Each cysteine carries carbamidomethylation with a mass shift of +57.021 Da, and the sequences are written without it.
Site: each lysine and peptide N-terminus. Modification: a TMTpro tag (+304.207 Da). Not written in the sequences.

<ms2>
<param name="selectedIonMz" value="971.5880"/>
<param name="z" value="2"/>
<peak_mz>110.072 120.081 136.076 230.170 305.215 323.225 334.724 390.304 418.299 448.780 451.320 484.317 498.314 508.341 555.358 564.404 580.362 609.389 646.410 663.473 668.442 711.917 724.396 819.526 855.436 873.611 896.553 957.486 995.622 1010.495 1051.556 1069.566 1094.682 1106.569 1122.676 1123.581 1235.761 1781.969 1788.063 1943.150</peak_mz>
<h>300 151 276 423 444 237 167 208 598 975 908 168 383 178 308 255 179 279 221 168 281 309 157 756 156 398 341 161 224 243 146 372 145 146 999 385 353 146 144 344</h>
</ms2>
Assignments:
y1+ 451.32
y2+ 564.40
y3+ 663.47
y5+ 873.61
b4+ 724.40
b5+ 855.44
b7+ 1069.57
b7-H2O+ 1051.56
immonium F 120.08
cleaved tag 305.22
Ranking:
1) SQGFMTLPIVIK (99%)
PTMs: only the fixed ones; Calculated mass: 1941.1618 Da; Precursor error: -0.2 ppm; Matched intensity: 24%; Backbone bonds with an ion: 6 of 11; From protein: UHRF1-binding protein 1-like (LOC103054042, A0A9F5MYV0)

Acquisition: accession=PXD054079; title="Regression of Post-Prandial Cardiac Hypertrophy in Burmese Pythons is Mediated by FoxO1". The origin of the sample is Python bivittatus. Sample details: material: heart ventricle tissue; mixed: pooled feeding timepoints (TMT multiplex). The proteins were cleaved with trypsin. What were the spectra measured on? Q Exactive HF-X. Fragment m/z values are singly charged equivalents where a charge could be assigned, and as recorded otherwise.